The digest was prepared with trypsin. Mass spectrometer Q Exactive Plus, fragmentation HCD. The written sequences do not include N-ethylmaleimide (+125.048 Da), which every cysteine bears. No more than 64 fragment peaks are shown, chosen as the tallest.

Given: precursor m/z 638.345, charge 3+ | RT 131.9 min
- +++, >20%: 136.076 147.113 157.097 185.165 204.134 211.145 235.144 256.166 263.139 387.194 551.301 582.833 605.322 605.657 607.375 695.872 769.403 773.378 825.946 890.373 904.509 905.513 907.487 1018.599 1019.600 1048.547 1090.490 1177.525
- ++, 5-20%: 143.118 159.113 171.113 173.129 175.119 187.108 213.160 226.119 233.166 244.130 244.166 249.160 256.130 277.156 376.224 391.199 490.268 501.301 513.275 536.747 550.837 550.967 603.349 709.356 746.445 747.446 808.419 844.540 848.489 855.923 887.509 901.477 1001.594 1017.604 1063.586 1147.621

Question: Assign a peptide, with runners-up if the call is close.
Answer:
1. VYLFDKVFKPNASQEK [confident]

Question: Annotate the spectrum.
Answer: immonium Y (136.08), y1 (147.11), a2 (235.14), b2 (263.14), b3 (376.22), y7(2+) (387.19), internal FDK (391.20), internal FDKV (490.27), y13(3+) (513.28), y14(3+) (550.97), y14(3+) 13C (551.30), y15(3+) (605.32), y15(3+) 13C (605.66), y12(2+) (695.87), y13(2+) (769.40), y7 (773.38), y14(2+) (825.95), y8 (901.48), y15(2+) (907.49), y9 (1048.55), y10 (1147.62)